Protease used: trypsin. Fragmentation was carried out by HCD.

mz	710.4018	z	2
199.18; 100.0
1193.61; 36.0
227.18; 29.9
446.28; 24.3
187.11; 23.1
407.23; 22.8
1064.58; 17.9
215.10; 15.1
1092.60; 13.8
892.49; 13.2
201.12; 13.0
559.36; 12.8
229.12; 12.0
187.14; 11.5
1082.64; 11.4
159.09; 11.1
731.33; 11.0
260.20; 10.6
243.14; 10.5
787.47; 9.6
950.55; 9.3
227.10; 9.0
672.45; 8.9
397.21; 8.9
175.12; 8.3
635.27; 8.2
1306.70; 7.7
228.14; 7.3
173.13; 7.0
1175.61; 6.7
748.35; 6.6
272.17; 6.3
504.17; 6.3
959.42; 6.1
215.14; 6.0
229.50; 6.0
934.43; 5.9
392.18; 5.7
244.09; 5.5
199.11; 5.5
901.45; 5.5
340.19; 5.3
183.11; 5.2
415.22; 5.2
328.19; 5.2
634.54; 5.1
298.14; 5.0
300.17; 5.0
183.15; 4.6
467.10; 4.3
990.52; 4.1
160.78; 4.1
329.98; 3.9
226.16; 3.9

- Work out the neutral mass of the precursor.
  1418.789 Da, where the mass equals 2 times (m/z − 1.00728).

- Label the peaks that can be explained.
  260.20 y2; 446.28 y3; 559.36 y4; 672.45 y5; 787.47 y6; 950.55 y7; 1064.58 y8; 1193.61 y9; 1306.70 y10; 227.18 b2; 748.35 b6; 1175.61 y9-H2O; 731.33 b6-NH3; 199.18 a2; 201.12 int. DL-CO; 215.14 int. IE-CO; 229.12 int. DL; 243.14 int. IE; 244.09 int. EN; 392.18 int. YDL; 159.09 imm(W)

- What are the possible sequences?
  IIENYDLLWLK [secure, 99%]
Probably co-isolated: DVISLGDLSLPYK, charge 2, m/z 710.39; its peaks: 215.10 b2; 328.19 b3; 407.23 y3; 415.22 b4; 892.49 y8; 1092.60 y10